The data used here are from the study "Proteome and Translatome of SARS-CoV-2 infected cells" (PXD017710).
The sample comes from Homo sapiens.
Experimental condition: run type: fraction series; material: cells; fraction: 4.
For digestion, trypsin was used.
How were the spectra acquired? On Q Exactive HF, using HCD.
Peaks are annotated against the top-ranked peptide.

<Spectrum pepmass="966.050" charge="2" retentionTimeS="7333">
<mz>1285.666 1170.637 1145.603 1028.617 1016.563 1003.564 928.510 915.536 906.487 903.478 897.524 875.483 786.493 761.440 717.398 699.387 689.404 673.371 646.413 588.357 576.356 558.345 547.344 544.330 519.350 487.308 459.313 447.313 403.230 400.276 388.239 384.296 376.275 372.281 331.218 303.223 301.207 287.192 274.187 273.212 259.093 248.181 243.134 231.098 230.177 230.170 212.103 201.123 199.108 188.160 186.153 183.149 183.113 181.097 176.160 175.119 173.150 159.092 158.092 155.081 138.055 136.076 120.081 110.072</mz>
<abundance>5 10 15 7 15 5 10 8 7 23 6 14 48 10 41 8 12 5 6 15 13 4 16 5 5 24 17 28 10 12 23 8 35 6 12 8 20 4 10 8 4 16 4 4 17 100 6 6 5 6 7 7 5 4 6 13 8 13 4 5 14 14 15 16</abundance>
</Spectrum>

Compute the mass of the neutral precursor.
Evaluating 2 × (m/z − 1.00728) gives 1930.085 Da.

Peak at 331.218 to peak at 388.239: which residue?
The gap comes to 57.021. The residue that fits is glycine (G), residue mass 57.021.

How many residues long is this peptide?
13 residues long.

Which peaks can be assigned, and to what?
- 376.275: y1
- 447.313: y2
- 576.356: y3
- 786.493: y5
- 915.536: y6
- 1028.617: y7
- 331.218: b1
- 388.239: b2
- 487.308: b3
- 588.357: b4
- 717.398: b5
- 903.478: b6
- 1016.563: b7
- 1145.603: b8
- 558.345: y3-H2O
- 897.524: y6-H2O
- 699.387: b5-H2O
- 303.223: a1
- 459.313: a3
- 689.404: a5
- 875.483: a6
- 183.113: internal VT-H2O
- 201.123: internal VT
- 231.098: internal TE
- 243.134: internal LE
- 159.092: W immonium
- 230.170: whole tag

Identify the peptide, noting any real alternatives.
(tmt)-TGVTEWLEPLEAK(tmt) (0.99)

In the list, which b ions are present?
b1, b2, b3, b4, b5, b6, b7 and b8.